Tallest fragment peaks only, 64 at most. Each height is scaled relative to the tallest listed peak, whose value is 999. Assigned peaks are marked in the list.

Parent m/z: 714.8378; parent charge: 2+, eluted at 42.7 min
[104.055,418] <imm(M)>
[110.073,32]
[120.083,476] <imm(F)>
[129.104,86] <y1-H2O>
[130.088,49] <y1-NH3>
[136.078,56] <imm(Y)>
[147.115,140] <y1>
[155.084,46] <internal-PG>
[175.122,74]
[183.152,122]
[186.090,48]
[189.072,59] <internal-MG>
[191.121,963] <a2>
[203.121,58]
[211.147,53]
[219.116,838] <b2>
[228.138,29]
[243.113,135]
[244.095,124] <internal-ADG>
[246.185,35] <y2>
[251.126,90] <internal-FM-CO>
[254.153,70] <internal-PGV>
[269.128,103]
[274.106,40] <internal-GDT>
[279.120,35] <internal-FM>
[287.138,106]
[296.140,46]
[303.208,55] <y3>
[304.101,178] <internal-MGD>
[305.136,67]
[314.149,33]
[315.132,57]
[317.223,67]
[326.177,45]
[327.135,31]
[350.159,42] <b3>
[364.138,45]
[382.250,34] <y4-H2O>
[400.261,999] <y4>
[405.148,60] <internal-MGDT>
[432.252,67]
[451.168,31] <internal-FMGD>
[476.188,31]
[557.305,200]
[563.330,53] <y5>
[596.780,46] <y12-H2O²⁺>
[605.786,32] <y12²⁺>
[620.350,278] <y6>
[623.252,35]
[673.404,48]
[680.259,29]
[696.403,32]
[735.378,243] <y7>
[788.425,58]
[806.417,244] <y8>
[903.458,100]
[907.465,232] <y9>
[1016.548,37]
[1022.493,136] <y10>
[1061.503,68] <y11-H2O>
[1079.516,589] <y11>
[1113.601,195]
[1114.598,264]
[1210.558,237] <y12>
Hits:
  AFMGDTADGYPGVK (prob. 0.99)
Intensity explained: 76%; Bonds covered: 12 of 13; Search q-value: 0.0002; Observed mass: 1427.661 Da; Order not fixed by the main ion series: A1-F2

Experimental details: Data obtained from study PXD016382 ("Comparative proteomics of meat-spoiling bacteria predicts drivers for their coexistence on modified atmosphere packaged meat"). Sample details: material: bacterial cells; medium: meat simulation medium; time: exponential growth phase. Proteins were digested with trypsin. Fragmentation by HCD; spectra measured on Q Exactive HF-X.